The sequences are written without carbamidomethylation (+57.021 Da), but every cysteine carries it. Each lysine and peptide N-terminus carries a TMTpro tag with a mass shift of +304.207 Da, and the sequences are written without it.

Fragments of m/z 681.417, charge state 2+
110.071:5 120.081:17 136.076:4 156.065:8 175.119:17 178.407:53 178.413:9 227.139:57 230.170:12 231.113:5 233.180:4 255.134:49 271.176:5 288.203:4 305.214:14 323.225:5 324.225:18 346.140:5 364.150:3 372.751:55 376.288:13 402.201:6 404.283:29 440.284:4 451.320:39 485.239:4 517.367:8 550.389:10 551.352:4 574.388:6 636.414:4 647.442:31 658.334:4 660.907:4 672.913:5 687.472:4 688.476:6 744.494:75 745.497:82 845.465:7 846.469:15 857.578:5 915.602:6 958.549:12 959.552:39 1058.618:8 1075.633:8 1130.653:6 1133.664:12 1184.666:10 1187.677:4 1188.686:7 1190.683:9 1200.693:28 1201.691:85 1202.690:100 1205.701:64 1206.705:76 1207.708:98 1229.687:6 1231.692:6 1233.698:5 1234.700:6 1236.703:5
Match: VLGLGLGCLR (very likely)
Modifications: only the fixed ones
Elemental formula: C54[13C]7H109N15[15N]2O15S
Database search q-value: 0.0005
Protein match: Tudor-interacting repair regulator protein (NUDT16L1, Q9BRJ7)
Protein positions: 81-90
Precursor neutral mass: 1360.819 Da
Peak labels: 175.119 y1, 271.176 y2-NH3, 288.203 y2, 305.214 whole tag, 376.288 a1, 404.283 b1, 517.367 b2, 574.388 b3, 658.334 y6-NH3, 687.472 b4, 744.494 b5, 845.465 y8, 857.578 b6, 958.549 y9

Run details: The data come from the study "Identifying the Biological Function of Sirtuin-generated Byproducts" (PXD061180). Sampled organism(s): Homo sapiens. Conditions of this sample: strain: HCT116; material: cell lysate; extract: soluble fraction after 48-58 °C heat gradient; multiplexed treatments: water control, O-acetyl-ADP-ribose, ADP-ribose, nicotinamide, NAD, AMP (1 mM each). The proteins were cleaved with trypsin. Fragmentation: HCD; instrument: Orbitrap Fusion Lumos.